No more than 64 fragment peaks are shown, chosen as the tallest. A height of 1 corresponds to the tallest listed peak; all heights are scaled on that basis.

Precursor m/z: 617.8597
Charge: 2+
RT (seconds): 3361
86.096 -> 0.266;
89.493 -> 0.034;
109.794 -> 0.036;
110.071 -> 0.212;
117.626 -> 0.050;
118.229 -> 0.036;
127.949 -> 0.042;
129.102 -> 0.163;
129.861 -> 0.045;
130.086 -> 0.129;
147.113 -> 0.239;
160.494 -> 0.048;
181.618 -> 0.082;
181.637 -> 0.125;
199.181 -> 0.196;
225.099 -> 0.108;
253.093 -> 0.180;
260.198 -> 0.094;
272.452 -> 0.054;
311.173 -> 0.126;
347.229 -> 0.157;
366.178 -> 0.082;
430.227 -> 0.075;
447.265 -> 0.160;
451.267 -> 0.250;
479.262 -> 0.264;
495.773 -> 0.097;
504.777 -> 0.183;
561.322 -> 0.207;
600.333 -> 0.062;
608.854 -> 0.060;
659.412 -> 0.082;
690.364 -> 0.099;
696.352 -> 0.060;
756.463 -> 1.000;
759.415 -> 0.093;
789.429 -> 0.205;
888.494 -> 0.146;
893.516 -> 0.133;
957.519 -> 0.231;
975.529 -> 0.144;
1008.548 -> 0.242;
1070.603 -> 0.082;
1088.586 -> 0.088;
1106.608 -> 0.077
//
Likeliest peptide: LLDHPNVVSLK - secure
Chemical formula: C56H95N15O16 | Bonds covered: 10 of 10 | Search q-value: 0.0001 | Order not fixed by the main ion series: none
Fragment assignments: y7 (756.463), imm L/I (86.096), b4 (479.262), a4 (451.267), y9 (1008.548), y1 (147.113), b9-H2O (957.519), imm H (110.071), y10 2+ (561.322), b7 (789.429), a2 (199.181), y9 2+ (504.777), int DH (253.093), y1-H2O (129.102), y8 2+ (447.265), y3 (347.229), b8 (888.494), b9 (975.529), y8 (893.516), y1-NH3 (130.086), int PNV (311.173), int DH-CO (225.099), b6 (690.364), y9-H2O 2+ (495.773), y2 (260.198), int LDH (366.178), y6 (659.412), b10-H2O (1070.603), precursor-H2O 2+ (608.854)

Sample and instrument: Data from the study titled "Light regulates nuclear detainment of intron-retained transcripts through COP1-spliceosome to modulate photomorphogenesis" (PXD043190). The sample material stems from Arabidopsis thaliana. Conditions of this sample: genotype: DCS1 overexpression (YFP tag); treatment: immunoprecipitation bait DCS1 (YFP tag). Proteins were cut into peptides with trypsin. MS2 spectra: HCD, acquired on Orbitrap Fusion.